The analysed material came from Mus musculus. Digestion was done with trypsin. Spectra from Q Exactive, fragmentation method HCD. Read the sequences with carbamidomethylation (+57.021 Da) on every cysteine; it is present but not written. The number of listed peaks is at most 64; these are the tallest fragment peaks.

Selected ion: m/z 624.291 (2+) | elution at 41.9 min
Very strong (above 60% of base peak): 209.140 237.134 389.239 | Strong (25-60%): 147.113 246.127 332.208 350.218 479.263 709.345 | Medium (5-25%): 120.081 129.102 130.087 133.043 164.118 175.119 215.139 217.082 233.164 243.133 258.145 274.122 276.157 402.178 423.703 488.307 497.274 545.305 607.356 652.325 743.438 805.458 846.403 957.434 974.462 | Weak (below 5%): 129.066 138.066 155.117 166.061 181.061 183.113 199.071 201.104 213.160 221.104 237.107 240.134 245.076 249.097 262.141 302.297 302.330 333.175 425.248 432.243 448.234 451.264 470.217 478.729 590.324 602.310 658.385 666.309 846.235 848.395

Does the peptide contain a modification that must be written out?
No modifications to list.

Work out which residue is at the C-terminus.
R = arginine.

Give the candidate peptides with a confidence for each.
CLQHGGFCLR
Confidence: confident, 99%

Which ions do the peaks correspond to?
120.08 immonium F | 133.04 a1+ | 175.12 y1+ | 246.13 a2+ | 274.12 b2+ | 402.18 b3+ | 423.70 y7++ | 448.23 y3+ | 652.33 y5+ | 709.35 y6+ | 846.40 y7+ | 957.43 y8-NH3+ | 974.46 y8+

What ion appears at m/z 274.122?
The peak at m/z 274.122 belongs to b2+, i.e. the first 2 residues (CL), charge 1+.

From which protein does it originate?
Beta-defensin 1 (Defb1, P56386), residues 37 to 46.

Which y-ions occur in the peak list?
y1, y3, y5, y6, y7 and y8.

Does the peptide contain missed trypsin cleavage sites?
Missed sites: 0.